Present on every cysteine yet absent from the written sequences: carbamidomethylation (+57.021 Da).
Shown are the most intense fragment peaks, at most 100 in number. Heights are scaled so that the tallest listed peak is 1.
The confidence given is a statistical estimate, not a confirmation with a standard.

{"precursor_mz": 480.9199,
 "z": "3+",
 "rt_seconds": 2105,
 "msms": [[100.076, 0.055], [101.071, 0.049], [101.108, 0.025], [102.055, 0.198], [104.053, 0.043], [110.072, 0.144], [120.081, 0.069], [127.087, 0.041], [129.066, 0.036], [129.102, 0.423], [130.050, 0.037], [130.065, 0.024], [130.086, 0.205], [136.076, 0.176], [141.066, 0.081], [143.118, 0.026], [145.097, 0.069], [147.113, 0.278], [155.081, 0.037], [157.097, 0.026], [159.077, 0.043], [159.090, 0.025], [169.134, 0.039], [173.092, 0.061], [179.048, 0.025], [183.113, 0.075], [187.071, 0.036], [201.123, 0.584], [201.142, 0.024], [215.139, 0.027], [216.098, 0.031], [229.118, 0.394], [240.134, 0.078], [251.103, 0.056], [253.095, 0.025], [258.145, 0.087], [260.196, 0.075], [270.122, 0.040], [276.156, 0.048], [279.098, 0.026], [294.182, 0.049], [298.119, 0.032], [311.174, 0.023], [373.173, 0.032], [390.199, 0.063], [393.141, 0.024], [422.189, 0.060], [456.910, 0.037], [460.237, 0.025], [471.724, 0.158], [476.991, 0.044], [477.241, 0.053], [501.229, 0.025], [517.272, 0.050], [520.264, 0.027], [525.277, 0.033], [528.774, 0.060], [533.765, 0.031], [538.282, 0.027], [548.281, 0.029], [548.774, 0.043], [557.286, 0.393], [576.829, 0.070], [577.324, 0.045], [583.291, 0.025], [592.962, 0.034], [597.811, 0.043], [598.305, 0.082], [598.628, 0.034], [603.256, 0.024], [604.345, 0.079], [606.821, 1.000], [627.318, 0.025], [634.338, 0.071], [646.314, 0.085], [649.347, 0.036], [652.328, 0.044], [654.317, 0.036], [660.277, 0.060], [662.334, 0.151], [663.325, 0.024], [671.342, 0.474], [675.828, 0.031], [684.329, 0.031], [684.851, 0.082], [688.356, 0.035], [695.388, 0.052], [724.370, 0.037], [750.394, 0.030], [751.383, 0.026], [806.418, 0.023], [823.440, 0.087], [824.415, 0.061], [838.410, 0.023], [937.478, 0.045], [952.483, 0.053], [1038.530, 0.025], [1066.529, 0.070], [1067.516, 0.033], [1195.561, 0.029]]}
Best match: VEVGPRDGLQNEK (99%)
Modifications: none; Theoretical neutral mass: 1439.7369 Da; Mass error: +0.7 ppm; Backbone bonds with an ion: 8 of 12; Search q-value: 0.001; Peptide ends: one end was not made by the enzyme; Order not fixed by the main ion series: P5-D7, G8-Q10
Labelled peaks: 101.071 is imm Q, 101.108 is imm K, 102.055 is imm E, 127.087 is int GP-CO, 129.102 is y1-H2O, 130.086 is y1-NH3, 147.113 is y1, 155.081 is int GP, 157.097 is int VG, 201.123 is a2, 229.118 is b2, 258.145 is y2-H2O, 276.156 is y2, 311.174 is b6-NH3 2+, 373.173 is y3-NH3, 390.199 is y3, 501.229 is y4-NH3, 517.272 is b10-H2O 2+, 520.264 is y9-NH3 2+, 528.774 is y9 2+, 548.281 is y10-H2O 2+, 548.774 is y10-NH3 2+, 557.286 is y10 2+, 597.811 is y11-H2O 2+, 598.305 is y11-NH3 2+, 606.821 is y11 2+, 662.334 is y12-H2O 2+, 671.342 is y12 2+, 688.356 is y6, 1038.530 is y9-H2O

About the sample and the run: Source organism: Homo sapiens. Recorded for this sample: material: brain; extract: sarkosyl-insoluble fraction; method: label-free LC-MS/MS, Q Exactive Plus. The proteins underwent trypsin digestion. The spectra were recorded with HCD fragmentation.